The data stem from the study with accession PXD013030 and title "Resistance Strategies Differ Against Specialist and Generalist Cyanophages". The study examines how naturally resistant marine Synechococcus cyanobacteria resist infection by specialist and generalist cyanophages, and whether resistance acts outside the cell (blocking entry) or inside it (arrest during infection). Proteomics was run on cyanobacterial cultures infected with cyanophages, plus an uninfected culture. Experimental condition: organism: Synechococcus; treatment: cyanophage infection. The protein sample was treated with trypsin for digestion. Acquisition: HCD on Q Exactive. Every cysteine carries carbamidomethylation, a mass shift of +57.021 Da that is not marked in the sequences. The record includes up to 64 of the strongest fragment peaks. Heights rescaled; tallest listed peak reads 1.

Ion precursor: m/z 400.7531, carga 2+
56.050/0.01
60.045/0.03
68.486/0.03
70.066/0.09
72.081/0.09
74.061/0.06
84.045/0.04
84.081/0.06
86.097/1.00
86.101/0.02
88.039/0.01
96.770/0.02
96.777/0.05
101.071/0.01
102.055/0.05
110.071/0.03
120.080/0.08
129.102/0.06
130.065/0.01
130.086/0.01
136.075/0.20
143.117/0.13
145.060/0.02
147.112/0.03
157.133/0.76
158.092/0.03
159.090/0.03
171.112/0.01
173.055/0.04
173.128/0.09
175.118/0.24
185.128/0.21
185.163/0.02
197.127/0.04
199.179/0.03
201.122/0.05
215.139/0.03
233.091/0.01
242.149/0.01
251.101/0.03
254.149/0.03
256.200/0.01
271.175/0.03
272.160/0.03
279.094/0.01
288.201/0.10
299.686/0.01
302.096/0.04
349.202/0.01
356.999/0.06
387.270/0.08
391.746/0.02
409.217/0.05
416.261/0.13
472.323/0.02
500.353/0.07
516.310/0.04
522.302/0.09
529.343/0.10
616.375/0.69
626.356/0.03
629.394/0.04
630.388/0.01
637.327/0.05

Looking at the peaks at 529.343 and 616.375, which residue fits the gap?
The peaks are 87.032 apart, matching serine (S) with residue mass 87.032.

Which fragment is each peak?
y1 +R at 175.118; y2 +L at 288.201; y3 +Q at 416.261; y4 +L at 529.343; y5 +S at 616.375; b2 +AL at 185.128; b3 +S at 272.160; y1-NH3 at 158.092; y2-NH3 at 271.175; y5-H2O++ at 299.686; b3-H2O at 254.149; a2 at 157.133; precursor-H2O++ at 391.746; int LS-CO at 173.128; int LS at 201.122; int LQ at 242.149; immonium S at 60.045; immonium Q-NH3 at 84.045; immonium L/I at 86.097; immonium Q at 101.071

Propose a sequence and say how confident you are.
{"ALSLQLR": "very high, 98%"}